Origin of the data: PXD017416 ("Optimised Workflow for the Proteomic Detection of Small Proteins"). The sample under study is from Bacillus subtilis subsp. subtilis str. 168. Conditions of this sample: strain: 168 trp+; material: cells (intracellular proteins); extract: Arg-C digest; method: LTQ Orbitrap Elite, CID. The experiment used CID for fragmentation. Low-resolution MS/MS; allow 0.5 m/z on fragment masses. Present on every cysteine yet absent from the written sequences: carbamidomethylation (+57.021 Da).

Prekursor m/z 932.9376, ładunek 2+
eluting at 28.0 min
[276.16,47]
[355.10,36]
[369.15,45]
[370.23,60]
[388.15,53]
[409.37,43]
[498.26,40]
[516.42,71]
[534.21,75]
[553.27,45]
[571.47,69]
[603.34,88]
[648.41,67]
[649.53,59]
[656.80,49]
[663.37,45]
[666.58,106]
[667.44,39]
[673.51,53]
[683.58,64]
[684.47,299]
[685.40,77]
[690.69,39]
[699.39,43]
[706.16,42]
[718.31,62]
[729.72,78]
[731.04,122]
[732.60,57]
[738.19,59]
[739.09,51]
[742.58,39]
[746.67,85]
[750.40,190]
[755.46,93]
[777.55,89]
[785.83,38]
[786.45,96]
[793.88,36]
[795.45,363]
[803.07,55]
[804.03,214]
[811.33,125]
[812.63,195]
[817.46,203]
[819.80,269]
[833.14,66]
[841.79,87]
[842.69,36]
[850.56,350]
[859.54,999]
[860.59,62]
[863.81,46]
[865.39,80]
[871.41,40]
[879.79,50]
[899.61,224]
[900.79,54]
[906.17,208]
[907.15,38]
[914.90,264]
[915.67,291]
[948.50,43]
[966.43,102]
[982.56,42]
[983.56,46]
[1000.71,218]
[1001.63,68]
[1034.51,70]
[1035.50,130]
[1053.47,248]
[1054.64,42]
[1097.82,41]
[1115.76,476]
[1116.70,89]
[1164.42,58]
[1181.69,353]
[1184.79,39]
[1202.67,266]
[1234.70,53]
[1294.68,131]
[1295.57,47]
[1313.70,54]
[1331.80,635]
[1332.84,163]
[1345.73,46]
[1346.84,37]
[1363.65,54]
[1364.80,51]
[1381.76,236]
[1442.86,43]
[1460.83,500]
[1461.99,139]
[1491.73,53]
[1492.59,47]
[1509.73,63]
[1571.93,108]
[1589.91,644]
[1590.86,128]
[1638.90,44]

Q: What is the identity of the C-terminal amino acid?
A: It is glutamate (E).

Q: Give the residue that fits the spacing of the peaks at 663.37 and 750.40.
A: The gap is 87.03, which matches serine (S), residue mass 87.03.

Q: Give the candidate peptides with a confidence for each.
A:
1. LLEQSLKSTDSEEEQE, 0.99

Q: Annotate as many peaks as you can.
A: y2 276.16 | y4 534.21 | b5 571.47 | y5 663.37 | b6-H2O or b12 2+ 666.58 | b6 684.47 | b6 isotope 685.40 | b13 2+ 731.04 | y13-H2O 2+ 746.67 | y6 750.40 | y13 2+ 755.46 | b14 2+ or b7-NH3 795.45 | b7 812.63 | b15-H2O 2+ 850.56 | b15 2+ 859.54 | y7 865.39 | b8 899.61 | b8 isotope 900.79 | y8-H2O 948.50 | y8 966.43 | b9-NH3 983.56 | b9 1000.71 | b9 isotope 1001.63 | y9-H2O 1035.50 | y9 1053.47 | y9 isotope 1054.64 | b10-H2O 1097.82 | b10 1115.76 | b10 isotope 1116.70 | y10 1181.69 | b11-H2O 1184.79 | b11 1202.67 | y11 1294.68 | y11 isotope 1295.57 | b12-H2O 1313.70 | b12 1331.80 | b12 isotope 1332.84 | y12-H2O 1363.65 | y12-H2O isotope 1364.80 | y12 1381.76 | b13-H2O 1442.86 | b13 1460.83 | b13 isotope 1461.99 | y13-H2O 1491.73 | y13-H2O isotope 1492.59 | y13 1509.73 | b14-H2O 1571.93 | b14 1589.91 | b14 isotope 1590.86 | y14 1638.90